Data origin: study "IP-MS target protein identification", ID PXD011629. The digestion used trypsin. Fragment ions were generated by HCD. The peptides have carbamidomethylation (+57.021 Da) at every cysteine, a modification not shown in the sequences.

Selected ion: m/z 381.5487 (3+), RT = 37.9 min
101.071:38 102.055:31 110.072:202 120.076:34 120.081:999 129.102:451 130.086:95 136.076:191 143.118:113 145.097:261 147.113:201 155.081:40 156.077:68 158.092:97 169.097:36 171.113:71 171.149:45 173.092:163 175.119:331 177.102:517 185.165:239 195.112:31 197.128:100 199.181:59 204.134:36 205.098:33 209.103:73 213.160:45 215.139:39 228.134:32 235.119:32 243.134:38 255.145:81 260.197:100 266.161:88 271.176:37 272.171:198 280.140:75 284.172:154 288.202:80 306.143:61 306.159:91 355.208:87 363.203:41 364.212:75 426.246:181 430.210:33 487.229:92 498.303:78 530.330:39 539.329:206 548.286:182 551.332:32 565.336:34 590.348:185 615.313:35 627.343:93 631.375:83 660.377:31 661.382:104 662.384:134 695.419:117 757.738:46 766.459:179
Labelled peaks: y(1) = 147.113, y(2) = 284.172, y(3) = 355.208, y(4) = 426.246, y(5) = 539.329, y(7) = 695.419, y(8) = 766.459, b(2) = 205.098, b(3) = 306.143, y(1)-H2O = 129.102, y(1)-NH3 = 130.086, y(2)-H2O = 266.161, b(5)-H2O = 430.210, b(6)-H2O = 487.229, a(2) = 177.102, int. TA-CO = 145.097, int. TA-H2O = 155.081, int. TA = 173.092, int. VL-CO = 185.165, int. AH = 209.103, int. VL = 213.160, int. AGV = 228.134, int. AAH = 280.140, immonium H = 110.072, immonium F = 120.081
Likeliest peptide: GFTAAGVLAAHK [confident, 99%]
Elemental formula: C52H83N15O14
Calculated monoisotopic mass: 1141.6244 Da
Error: -0.1 ppm
Bonds covered: 9 of 11
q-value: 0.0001
Residues whose order the peaks leave open: G1-F2, G6-V7